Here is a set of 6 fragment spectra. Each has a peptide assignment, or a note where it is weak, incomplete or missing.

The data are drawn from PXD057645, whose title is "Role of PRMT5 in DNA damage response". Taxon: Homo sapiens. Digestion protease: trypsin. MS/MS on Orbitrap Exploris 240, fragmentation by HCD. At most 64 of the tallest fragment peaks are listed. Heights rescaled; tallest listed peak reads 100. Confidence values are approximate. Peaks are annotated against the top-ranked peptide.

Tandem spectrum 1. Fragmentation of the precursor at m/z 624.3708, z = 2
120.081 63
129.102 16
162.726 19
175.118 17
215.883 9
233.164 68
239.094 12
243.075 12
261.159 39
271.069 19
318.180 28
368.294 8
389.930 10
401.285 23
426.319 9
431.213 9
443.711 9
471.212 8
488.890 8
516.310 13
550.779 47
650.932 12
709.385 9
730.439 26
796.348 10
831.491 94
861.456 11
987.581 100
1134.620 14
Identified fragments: nothing assigned
Proposed peptide: unidentified

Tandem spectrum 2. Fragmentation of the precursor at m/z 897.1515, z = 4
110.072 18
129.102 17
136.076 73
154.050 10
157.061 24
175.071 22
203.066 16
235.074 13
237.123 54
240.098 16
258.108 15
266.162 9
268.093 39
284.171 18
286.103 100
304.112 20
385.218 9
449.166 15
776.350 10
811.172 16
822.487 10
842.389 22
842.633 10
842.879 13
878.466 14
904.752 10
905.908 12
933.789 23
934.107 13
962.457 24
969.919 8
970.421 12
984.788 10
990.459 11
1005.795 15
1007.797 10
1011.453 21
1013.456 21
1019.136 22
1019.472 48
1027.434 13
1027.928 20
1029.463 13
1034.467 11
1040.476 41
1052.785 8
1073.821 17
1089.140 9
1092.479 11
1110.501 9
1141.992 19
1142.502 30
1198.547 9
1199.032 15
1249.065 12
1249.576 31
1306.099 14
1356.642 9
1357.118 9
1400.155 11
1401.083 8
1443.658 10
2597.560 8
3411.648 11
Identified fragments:
284.171 → y2 +HK
385.218 → y3 +T
1110.501 → y9
969.919 → y15²⁺
1027.434 → y16²⁺ +D
1141.992 → y18²⁺ +TK
1198.547 → y19²⁺ +L
1249.065 → y20²⁺ +T
962.457 → y24³⁺
1011.453 → y25³⁺ +M(ox)
1040.476 → y26³⁺ +S
203.066 → b2 +DS
304.112 → b3 +T
970.421 → b17²⁺
129.102 → y1-H2O
266.162 → y2-H2O
842.389 → y7-H2O
1092.479 → y9-H2O
286.103 → b3-H2O
449.166 → b4-H2O
175.071 → a2
235.074 → SM(ox) internal
110.072 → imm(H)
136.076 → imm(Y)
1027.928 → y16²⁺ M+1
1142.502 → y18²⁺ M+1
1249.576 → y20²⁺ M+1
Proposed peptide: DSTYSM(ox)SSTLTLTKDEYERHNSYTC(cam)E(me)ATHK
ID confidence: very low, 35%
Other contenders: other (moderate, 65%)

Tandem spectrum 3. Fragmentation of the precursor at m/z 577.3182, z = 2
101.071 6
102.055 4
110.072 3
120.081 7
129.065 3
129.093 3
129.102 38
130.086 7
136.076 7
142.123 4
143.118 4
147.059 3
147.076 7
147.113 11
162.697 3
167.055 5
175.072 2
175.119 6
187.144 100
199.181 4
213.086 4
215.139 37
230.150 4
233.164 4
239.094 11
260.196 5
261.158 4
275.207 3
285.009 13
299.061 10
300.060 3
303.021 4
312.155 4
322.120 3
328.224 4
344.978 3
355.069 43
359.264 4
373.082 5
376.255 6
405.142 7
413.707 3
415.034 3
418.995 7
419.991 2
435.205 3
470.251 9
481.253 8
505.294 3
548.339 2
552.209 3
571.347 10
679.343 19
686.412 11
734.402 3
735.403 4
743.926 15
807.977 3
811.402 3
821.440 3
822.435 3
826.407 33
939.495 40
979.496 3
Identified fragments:
147.113 → y1 +K
275.207 → y2 +K
376.255 → y3 +T
505.294 → y4 +E
679.343 → y5 +C(pam)
826.407 → y6 +F
413.707 → y6²⁺
939.495 → y7 +I
470.251 → y7²⁺
215.139 → b2 +TI
328.224 → b3 +I
129.102 → y1-H2O
130.086 → y1-NH3
187.144 → a2
230.150 → TK internal
233.164 → IF-CO internal
261.158 → IF internal
322.120 → FC(pam) internal
405.142 → C(pam)ET internal
435.205 → IFC(pam) internal
552.209 → FC(pam)ET internal
102.055 → imm(E)
120.081 → imm(F)
Proposed peptide: TIIFC(pam)ETKK
ID confidence: high, 90%
Share of listed intensity explained: 59%
Residues whose order the peaks leave open: T1-I2

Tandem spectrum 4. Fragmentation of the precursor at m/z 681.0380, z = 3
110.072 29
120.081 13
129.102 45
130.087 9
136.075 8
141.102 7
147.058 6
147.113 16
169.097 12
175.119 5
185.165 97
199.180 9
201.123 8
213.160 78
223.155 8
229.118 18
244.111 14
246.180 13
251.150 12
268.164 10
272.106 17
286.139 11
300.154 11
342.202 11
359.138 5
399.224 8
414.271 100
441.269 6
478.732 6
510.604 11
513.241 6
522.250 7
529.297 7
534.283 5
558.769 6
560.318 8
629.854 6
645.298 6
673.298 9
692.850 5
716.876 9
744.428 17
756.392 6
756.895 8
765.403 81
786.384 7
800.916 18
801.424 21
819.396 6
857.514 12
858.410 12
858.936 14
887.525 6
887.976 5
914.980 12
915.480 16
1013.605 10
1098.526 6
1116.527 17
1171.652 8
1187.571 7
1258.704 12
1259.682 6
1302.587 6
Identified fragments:
147.113 → y1 +K
246.180 → y2 +V
414.271 → y4 +PA
529.297 → y5 +D
744.428 → y7 +SK
857.514 → y8 +I
1013.605 → y10 +GV
1171.652 → y12 +GT
1258.704 → y13 +S
629.854 → y13²⁺
716.876 → y14²⁺ +C(pam)
765.403 → y15²⁺ +P
800.916 → y16²⁺ +A
914.980 → y18²⁺ +LD
213.160 → b2 +VL
441.269 → b4 +LD
756.895 → b15²⁺
129.102 → y1-H2O
130.087 → y1-NH3
756.392 → y15-H2O²⁺
185.165 → a2
141.102 → AP-CO internal
169.097 → AP internal
201.123 → IS internal
229.118 → LD internal
244.111 → PC(pam)-CO internal
268.164 → PAV internal
272.106 → PC(pam) internal
300.154 → LDA internal
342.202 → LLD internal
359.138 → PC(pam)S internal
801.424 → y16²⁺ M+1
915.480 → y18²⁺ M+1
Proposed peptide: VLLDAPC(pam)SGTGVISKDPAVK
ID confidence: high, 90%
Share of listed intensity explained: 73%
Residues whose order the peaks leave open: V1-L2, L3-D4, G9-T10, G11-V12, S14-K15, P17-A18

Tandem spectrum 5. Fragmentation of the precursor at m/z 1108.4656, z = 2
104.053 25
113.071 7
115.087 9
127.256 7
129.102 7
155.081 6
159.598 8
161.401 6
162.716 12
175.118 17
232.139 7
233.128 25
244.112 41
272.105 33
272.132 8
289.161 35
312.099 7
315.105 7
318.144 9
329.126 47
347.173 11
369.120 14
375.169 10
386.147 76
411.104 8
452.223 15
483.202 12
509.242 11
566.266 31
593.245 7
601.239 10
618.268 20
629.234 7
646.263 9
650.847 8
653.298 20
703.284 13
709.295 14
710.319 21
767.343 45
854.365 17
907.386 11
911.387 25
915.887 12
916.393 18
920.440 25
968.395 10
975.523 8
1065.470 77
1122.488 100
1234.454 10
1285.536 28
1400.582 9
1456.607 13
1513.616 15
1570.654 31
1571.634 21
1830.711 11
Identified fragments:
175.118 → y1 +R
232.139 → y2 +G
289.161 → y3 +G
452.223 → y4 +Y
509.242 → y5 +G
566.266 → y6 +G
653.298 → y7 +S
710.319 → y8 +G
767.343 → y9 +G
854.365 → y10 +S
911.387 → y11 +G
1065.470 → y13 +PG
1122.488 → y14 +G
1285.536 → y15 +Y
1456.607 → y17 +GN
1570.654 → y19 +GG
915.887 → y21²⁺ +PY
272.105 → b2 +(+26)-NM
329.126 → b3 +G
386.147 → b4 +G
483.202 → b5 +P
646.263 → b6 +Y
703.284 → b7 +G
272.132 → y3-NH3
907.386 → y21-NH3²⁺
312.099 → b3-NH3
369.120 → b4-NH3
629.234 → b6-NH3
113.071 → a1
244.112 → a2
618.268 → a6
155.081 → GP internal
318.144 → GPY internal
104.053 → imm(M)
916.393 → y21²⁺ M+1
Proposed peptide: (+26)-NMGGPYGGGNYGPGGSGGSGGYGGR
ID confidence: high, 90%
Share of listed intensity explained: 77%
Residues whose order the peaks leave open: N1-M2, G9-N10, P13-G14

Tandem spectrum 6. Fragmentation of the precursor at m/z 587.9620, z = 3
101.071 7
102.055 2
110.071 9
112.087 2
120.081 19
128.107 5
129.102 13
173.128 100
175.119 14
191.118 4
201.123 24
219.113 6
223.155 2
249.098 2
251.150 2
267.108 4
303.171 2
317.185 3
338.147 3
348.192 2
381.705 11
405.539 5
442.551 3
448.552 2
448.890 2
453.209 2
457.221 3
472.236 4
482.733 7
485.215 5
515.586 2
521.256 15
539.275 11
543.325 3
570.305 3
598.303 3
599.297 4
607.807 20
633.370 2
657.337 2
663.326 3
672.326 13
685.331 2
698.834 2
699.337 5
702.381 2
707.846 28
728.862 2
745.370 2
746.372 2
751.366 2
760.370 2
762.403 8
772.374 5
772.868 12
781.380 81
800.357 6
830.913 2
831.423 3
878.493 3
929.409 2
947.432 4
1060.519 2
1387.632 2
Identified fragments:
175.119 → y1 +R
317.185 → y4²⁺ +C(cam)KR(me)
762.403 → y5 +E
381.705 → y5²⁺
482.733 → y7²⁺ +SD
539.275 → y8²⁺ +I
607.807 → y9²⁺ +H
672.326 → y10²⁺ +E
707.846 → y11²⁺ +A
472.236 → y11³⁺
781.380 → y12²⁺ +F
521.256 → y12³⁺
830.913 → y13²⁺ +V
201.123 → b2 +TV
348.192 → b3 +F
685.331 → b6 +AEH
745.370 → y5-NH3
947.432 → y7-NH3
1060.519 → y8-NH3
599.297 → y9-NH3²⁺
663.326 → y10-H2O²⁺
698.834 → y11-H2O²⁺
699.337 → y11-NH3²⁺
772.374 → y12-H2O²⁺
772.868 → y12-NH3²⁺
173.128 → a2
657.337 → a6
191.118 → FA-CO internal
219.113 → FA internal
223.155 → HI-CO internal
249.098 → EH-H2O internal
251.150 → HI internal
267.108 → EH internal
338.147 → AEH internal
453.209 → HISD internal
485.215 → FAEH internal
102.055 → imm(E)
110.071 → imm(H)
112.087 → imm(R-NH3)
120.081 → imm(F)
Proposed peptide: TVFAEHISDEC(cam)KR(me)R
ID confidence: low, 55%
Other contenders: TVFAEHISDEC(cam)K(me)RR (very low, 30%); TVFAEHISDE(me)C(cam)KRR (very low, 5%)
Localization is not certain.